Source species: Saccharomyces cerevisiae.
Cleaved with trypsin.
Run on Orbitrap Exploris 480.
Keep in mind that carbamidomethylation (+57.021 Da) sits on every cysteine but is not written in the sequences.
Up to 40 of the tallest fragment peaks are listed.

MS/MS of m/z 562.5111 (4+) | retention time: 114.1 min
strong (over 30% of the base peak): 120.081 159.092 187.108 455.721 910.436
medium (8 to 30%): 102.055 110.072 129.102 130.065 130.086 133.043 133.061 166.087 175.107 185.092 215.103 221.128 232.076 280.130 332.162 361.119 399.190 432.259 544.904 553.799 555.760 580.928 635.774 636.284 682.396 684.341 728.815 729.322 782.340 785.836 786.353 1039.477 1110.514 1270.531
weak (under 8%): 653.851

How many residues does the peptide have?
Length: 18 residues.

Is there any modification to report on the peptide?
Modifications to report: none.

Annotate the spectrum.
* 187.108 = a2
* 910.436 = y7
* 120.081 = immonium F
* 159.092 = immonium W
* 455.721 = y7^2
* 635.774 = y10^2
* 215.103 = b2
* 129.102 = y1-H2O
* 432.259 = y3
* 785.836 = y12^2
* 110.072 = immonium H
* 684.341 = y5
* 130.086 = y1-NH3
* 1110.514 = y9
* 555.760 = y9^2
* 399.190 = b4-H2O
* 1039.477 = y8
* 232.076 = internal CA
* 361.119 = internal CAE
* 729.322 = y11^2 iso1
* 102.055 = immonium E
* 1270.531 = y10
* 133.043 = immonium C(cam)
* 728.815 = y11^2

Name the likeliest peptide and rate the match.
DVTTFLNWCAEPEHDERK [very strong, 99%]

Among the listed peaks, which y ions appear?
y3, y5, y7, y8, y9, y10, y11 and y12.